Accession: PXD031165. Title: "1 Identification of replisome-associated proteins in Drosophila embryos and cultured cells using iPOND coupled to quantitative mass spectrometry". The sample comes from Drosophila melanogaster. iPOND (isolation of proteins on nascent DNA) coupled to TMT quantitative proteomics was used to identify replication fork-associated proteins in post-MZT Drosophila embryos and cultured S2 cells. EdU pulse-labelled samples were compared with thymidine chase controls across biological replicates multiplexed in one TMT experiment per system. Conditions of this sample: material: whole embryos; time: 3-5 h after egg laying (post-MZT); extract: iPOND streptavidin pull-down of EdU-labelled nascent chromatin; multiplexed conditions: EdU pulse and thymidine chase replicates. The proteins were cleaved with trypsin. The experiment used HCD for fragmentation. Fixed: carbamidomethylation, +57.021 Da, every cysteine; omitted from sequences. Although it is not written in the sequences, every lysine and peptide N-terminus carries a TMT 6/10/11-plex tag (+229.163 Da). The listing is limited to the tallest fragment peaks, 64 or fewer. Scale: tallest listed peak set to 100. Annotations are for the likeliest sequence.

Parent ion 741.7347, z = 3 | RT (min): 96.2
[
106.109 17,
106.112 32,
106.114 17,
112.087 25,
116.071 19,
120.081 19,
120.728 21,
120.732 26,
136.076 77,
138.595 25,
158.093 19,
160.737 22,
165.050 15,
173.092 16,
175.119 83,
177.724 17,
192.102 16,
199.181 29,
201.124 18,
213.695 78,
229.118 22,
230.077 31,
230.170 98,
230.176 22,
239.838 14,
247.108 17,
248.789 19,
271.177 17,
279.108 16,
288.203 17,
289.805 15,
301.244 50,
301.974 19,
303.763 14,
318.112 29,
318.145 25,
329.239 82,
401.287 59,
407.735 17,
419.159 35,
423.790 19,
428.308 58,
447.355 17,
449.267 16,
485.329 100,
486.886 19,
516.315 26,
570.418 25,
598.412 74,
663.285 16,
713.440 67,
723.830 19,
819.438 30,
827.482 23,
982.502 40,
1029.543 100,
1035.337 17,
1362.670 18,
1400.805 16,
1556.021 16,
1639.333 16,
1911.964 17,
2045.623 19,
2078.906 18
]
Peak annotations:
112.087,Imm-R-NH3
136.076,Imm-Y
158.093,y1-NH3+
173.092,TA internal
175.119,y1+
201.124,ID-CO internal
229.118,ID internal
230.077,DN internal
230.170,tag ion
271.177,y2-NH3+
288.203,y2+
301.244,a1+
318.112,AMD internal
329.239,b1+
401.287,y3+
419.159,TAMD internal
428.308,b2+
485.329,b3+
516.315,y4+
570.418,a4+
598.412,b4+
713.440,b5+
819.438,y7+
827.482,b6+
982.502,y8+
1029.543,b8+
Best hit: VVGIDNSDIVYTAMDIIR (near certain, 99%)
Calculated mass: 2222.1820 Da; Bond coverage: 13 of 17; Organism: Drosophila melanogaster; Stretches of unproven order: S7-D8, I9-V10, T12-M14